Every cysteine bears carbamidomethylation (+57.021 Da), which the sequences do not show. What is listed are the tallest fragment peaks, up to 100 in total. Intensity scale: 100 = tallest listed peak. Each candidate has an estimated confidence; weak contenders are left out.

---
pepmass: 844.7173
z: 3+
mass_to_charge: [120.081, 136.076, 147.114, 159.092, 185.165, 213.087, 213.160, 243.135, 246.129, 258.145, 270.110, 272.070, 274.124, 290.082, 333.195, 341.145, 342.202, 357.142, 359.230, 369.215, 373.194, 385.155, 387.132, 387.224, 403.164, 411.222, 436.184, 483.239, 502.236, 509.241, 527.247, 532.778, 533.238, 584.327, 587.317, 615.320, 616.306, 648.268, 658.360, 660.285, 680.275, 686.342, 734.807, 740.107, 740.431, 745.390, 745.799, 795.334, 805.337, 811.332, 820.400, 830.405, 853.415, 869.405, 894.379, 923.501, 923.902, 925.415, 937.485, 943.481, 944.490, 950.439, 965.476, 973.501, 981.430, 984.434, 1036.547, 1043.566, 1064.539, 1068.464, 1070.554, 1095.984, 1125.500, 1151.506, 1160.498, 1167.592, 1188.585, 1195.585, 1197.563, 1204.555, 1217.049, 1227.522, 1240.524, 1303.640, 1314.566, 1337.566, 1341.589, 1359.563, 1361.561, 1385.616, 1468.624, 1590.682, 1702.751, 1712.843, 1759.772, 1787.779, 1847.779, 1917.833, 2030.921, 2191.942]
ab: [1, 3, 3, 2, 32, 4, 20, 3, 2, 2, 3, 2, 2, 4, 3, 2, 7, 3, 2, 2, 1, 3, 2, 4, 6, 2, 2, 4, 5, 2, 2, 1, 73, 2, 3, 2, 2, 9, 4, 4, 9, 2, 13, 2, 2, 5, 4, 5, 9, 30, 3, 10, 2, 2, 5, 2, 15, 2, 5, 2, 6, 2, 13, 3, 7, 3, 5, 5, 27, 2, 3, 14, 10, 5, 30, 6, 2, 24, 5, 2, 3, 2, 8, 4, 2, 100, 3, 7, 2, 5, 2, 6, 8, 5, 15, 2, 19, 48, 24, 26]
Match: no reliable match
Neutral mass: 2531.130 Da

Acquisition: Sample source (organism): Homo sapiens. Sample conditions: strain: HEK293T; material: cell lysate immunoprecipitate; genotype: overexpression of tagged ZMYND8, ubiquitin and SPOP. enzyme=trypsin. The peptides were measured on LTQ Orbitrap Elite. Charge deconvolution was applied to those fragments whose charge was readable.